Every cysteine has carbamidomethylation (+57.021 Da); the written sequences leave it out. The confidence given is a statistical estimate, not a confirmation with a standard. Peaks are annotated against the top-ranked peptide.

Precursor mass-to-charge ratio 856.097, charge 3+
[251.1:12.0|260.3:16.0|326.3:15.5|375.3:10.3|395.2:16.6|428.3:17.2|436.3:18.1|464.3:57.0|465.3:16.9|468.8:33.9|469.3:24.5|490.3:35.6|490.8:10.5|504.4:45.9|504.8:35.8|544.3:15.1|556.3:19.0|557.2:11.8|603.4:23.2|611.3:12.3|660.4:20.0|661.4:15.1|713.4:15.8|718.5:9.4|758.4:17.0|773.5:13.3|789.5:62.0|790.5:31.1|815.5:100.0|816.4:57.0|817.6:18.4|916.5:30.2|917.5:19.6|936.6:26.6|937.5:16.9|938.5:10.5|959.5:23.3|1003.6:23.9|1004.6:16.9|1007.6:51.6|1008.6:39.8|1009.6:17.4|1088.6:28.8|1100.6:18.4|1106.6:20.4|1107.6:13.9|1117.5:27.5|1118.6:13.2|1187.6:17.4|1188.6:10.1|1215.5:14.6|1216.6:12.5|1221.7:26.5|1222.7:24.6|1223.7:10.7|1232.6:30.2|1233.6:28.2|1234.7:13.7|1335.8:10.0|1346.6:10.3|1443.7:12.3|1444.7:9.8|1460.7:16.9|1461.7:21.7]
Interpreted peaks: 260.3 y2 +IK | 375.3 y3 +D | 490.3 y4 +D | 603.4 y5 +I | 718.5 y6 +D | 815.5 y7 +P | 916.5 y8 +T | 1003.6 y9 +S | 1117.5 y10 +N | 1232.6 y11 +D | 1460.7 y13 +DL | 251.1 b2 +LH | 464.3 b5 +GGV | 660.4 b7 +PV | 789.5 b8 +E | 395.2 b8^2+ | 936.6 b9 +F | 468.8 b9^2+ | 1007.6 b10 +A | 504.4 b10^2+ | 1106.6 b11 +V | 1221.7 b12 +D | 611.3 b12^2+ | 1100.6 y10-NH3 | 1443.7 y13-NH3 | 773.5 b15-H2O^2+ | 436.3 a5 | 465.3 b5 M+1 | 790.5 b8 M+1 | 816.4 y7 M+1 | 917.5 y8 M+1 | 937.5 b9 M+1 | 1004.6 y9 M+1 | 1008.6 b10 M+1 | 1107.6 b11 M+1 | 1118.6 y10 M+1 | 1222.7 b12 M+1 | 1233.6 y11 M+1 | 1444.7 y13-NH3 M+1
Likeliest peptide: LHGGVPVEFAVDLDNSTPDIDDIK, 0.99
Elemental formula: C113H176N28O40
Monoisotopic mass: 2565.2599 Da
Intensity explained: 72%
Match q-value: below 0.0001
From protein: Aminotransferase (Nmar_0177, A9A1V2)
Order not fixed by the main ion series: L1-H2, G3-V5, P6-V7, I23-K24

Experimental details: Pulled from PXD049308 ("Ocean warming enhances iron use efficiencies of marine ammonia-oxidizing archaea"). The sample was sourced from Nitrosopumilus maritimus SCM1. Sample details: strain: SCM1; material: whole cells; medium: trace metal clean medium with 1 mM ammonia. Peptides were generated by digestion with trypsin. The spectra were recorded on Orbitrap Fusion. MS2 resolution: low (0.5 m/z tolerance).